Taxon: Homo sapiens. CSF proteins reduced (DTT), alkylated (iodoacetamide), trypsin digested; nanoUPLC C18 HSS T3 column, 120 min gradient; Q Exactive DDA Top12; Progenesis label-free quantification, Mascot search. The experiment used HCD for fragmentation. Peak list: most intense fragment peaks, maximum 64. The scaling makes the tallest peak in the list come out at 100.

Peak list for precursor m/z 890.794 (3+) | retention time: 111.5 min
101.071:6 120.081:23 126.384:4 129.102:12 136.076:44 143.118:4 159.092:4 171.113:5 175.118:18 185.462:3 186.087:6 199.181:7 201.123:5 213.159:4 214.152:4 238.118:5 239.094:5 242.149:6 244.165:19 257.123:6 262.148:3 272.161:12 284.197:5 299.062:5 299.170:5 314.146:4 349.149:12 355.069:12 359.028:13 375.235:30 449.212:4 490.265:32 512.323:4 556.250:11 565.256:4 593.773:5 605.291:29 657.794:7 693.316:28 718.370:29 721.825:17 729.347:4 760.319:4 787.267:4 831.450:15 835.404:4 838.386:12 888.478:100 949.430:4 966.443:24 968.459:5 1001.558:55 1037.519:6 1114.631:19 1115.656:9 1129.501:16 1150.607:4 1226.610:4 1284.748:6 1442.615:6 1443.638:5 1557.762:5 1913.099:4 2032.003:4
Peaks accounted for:
ion	m/z
y1	175.118
y2	262.148
y3	375.235
y4	490.265
y5	605.291
y6	718.370
y7	831.450
y8	888.478
y9	1001.558
y10	1114.631
y12	1284.748
b3	242.149
b4	299.170
b6	556.250
b9	838.386
b11	966.443
b12	1129.501
b11-NH3	949.430
a3	214.152
internal-LG-CO	143.118
internal-LG	171.113
internal-QG	186.087
internal-LS	201.123
internal-QGA	257.123
internal-GLL	284.197
internal-GQAG	314.146
internal-YGQ	349.149
imm(Q)	101.071
imm(Y)	136.076
Match: ALGGPC(+57.02)GPQGAYGQAGLLLGLLDDLSR as its M+1 isotope 90%
Modifications: carbamidomethylation on C6
Elemental formula: C116H189N33O37S
Explained intensity: 66%
Cleavages seen: 17 of 26
Source protein: Pro-thyrotropin-releasing hormone (TRH, P20396)
Protein positions: 192-218
Protein's organism: Homo sapiens